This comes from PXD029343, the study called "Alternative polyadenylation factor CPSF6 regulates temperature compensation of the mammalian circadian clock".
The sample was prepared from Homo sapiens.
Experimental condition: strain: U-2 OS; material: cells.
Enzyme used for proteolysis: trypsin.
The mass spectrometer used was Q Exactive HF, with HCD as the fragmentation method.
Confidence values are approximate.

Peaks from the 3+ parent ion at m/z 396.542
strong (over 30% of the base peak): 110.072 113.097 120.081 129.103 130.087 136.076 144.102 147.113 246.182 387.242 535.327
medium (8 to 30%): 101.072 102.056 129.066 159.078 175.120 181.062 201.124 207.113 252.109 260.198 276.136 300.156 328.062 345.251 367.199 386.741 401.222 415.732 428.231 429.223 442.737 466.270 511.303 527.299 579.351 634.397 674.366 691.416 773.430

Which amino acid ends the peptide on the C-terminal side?
Lysine, i.e. K.

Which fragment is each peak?
- 102.056: a1
- 110.072: imm H
- 129.103: y1-H2O
- 130.087: y1-NH3
- 136.076: imm Y
- 147.113: y1
- 367.199: y3
- 415.732: y7++
- 466.270: y4
- 579.351: y5

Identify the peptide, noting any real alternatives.
EDLNHLVGYK [0.99]

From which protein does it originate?
Nucleotide triphosphate diphosphatase NUDT15 (NUDT15, Q9NV35), residues 151 to 160.

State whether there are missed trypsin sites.
No.

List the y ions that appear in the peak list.
y1, y3, y4, y5 and y7.